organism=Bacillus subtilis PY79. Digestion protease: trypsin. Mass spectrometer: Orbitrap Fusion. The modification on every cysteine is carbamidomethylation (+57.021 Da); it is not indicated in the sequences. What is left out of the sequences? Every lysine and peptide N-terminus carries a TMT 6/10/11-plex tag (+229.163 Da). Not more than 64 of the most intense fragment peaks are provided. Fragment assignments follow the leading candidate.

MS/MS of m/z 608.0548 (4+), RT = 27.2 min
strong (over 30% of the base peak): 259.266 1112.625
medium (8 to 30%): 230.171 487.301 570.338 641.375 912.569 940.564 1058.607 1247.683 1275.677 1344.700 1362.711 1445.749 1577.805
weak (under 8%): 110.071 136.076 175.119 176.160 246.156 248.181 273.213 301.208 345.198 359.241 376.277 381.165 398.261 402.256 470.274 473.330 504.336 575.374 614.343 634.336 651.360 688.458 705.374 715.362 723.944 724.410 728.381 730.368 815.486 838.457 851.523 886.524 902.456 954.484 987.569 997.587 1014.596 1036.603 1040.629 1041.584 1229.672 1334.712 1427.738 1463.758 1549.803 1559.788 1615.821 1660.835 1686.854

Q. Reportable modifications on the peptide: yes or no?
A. Modified: yes (oxidation on M11 and oxidation on M13).

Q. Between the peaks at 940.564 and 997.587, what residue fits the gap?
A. The gap equals 57.023 and corresponds to glycine (G), which has a residue mass of 57.021.

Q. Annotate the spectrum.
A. 1275.677 (b7) | 1344.700 (b8-H2O) | 1247.683 (a7) | 1577.805 (b10) | 230.171 (intact tag) | 1445.749 (b9-H2O) | 641.375 (y6-CH4SO) | 1362.711 (b8) | 570.338 (y5-CH4SO) | 487.301 (y4) | 940.564 (b4) | 912.569 (a4) | 175.119 (y1) | 1334.712 (a8) | 110.071 (immonium H) | 136.076 (immonium Y) | 705.374 (y6) | 997.587 (b5) | 1660.835 (b11-CH4SO) | 402.256 (b3++) | 634.336 (y5) | 246.156 (y2) | 1463.758 (b9) | 1559.788 (b10-H2O) | 359.241 (y3) | 470.274 (y4-NH3) | 345.198 (b1) | 1549.803 (a10) | 902.456 (y8-CH4SO)

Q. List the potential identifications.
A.
#1 DKTHGDYSTNM(+15.99)AM(+15.99)QLAR - confident

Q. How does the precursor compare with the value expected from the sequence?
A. Expected m/z 608.0543; deviation +0.8 ppm.

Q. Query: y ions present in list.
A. y1, y2, y3, y4, y5 and y6.

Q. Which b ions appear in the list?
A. b1, b3, b4, b5, b7, b8, b9 and b10.

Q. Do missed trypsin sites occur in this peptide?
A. Yes, 1; the enzyme did not cut after K2.